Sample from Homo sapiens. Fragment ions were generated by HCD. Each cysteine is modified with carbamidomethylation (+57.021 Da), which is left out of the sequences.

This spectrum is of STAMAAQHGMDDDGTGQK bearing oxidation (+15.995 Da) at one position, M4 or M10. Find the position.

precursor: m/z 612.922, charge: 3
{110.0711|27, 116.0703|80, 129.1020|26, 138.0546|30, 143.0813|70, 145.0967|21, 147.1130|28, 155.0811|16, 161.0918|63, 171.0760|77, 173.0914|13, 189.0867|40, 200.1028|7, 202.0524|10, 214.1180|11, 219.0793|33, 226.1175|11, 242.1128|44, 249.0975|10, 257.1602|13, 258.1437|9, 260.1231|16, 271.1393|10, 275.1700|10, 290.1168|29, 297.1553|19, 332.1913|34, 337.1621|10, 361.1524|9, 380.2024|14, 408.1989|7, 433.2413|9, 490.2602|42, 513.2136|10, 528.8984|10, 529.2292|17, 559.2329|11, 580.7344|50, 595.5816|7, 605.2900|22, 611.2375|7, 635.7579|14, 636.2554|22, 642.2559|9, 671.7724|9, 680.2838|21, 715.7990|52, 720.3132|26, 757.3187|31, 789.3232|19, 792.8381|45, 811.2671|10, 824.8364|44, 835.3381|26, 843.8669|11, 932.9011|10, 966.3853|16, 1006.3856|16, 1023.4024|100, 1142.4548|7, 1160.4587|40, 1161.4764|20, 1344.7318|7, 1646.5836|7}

y11^2 at 580.7344, y14^2 at 715.7990 and y10 at 1023.4024 can be matched with the modification on M4, but not with it on M10. M4 bears the modification, and the peptide is STAM[Oxidation]AAQHGMDDDGTGQK.

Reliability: confident
Peak annotations:
m/z 110.0711: immonium H
m/z 129.1020: y1-H2O
m/z 143.0813: AA internal
m/z 145.0967: TA-CO internal
m/z 147.1130: y1
m/z 155.0811: TA-H2O internal
m/z 161.0918: a2
m/z 171.0760: b2-H2O
m/z 173.0914: TA internal
m/z 189.0867: b2
m/z 200.1028: AQ internal
m/z 219.0793: AM[Oxidation] internal
m/z 242.1128: b3-H2O
m/z 257.1602: y2-H2O
m/z 258.1437: y2-NH3
m/z 260.1231: b3
m/z 271.1393: AAQ internal
m/z 275.1700: y2
m/z 290.1168: AM[Oxidation]A internal
m/z 332.1913: y3
m/z 337.1621: AQH internal
m/z 361.1524: AM[Oxidation]AA internal
m/z 408.1989: AAQH internal
m/z 433.2413: y4
m/z 490.2602: y5
m/z 580.7344: y11^2
m/z 605.2900: y6
m/z 635.7579: y12-H2O^2
m/z 636.2554: y12-NH3^2
m/z 671.7724: y13-NH3^2
m/z 680.2838: y13^2
m/z 715.7990: y14^2
m/z 720.3132: y7
m/z 757.3187: y15-CH4SO^2
m/z 789.3232: y15^2
m/z 792.8381: y16-CH4SO^2
m/z 824.8364: y16^2
m/z 835.3381: y8
m/z 966.3853: y9
m/z 1006.3856: y10-NH3
m/z 1023.4024: y10
m/z 1142.4548: y11-H2O
m/z 1160.4587: y11